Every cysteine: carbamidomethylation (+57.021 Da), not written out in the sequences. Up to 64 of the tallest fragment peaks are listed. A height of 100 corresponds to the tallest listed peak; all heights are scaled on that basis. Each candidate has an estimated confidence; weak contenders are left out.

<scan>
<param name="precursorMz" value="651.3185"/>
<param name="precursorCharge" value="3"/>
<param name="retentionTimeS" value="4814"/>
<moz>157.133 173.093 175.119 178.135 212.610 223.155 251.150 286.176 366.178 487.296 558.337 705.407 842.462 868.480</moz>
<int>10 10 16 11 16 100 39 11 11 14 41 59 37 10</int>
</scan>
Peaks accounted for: y1+ +R 175.119; y5+ 487.296; y6+ +A 558.337; y7+ +F 705.407; y8+ +H 842.462; b2+ +HI 251.150; b3+ +D 366.178; a2+ 223.155
Interpretation: HIDVMDQAEAHFAAAGIR (strong)
Modified residues: none | Elemental formula: C84H130N26O26S | Theoretical neutral mass: 1950.9370 Da | Error: -1.7 ppm | Share of listed intensity explained: 82% | Bonds covered: 7 of 17 | Measured neutral mass: 1950.934 Da | Stretches of unproven order: H1-I2, V4-A10, A14-I17

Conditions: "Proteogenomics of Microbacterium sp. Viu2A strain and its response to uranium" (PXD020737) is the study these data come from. The sample is from Microbacterium sp. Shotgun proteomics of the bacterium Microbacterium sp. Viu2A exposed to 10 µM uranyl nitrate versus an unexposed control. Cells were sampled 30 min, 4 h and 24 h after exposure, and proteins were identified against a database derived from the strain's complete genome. Recorded for this sample: strain: Viu2A. Enzyme used for proteolysis: trypsin. Measured on Q Exactive HF.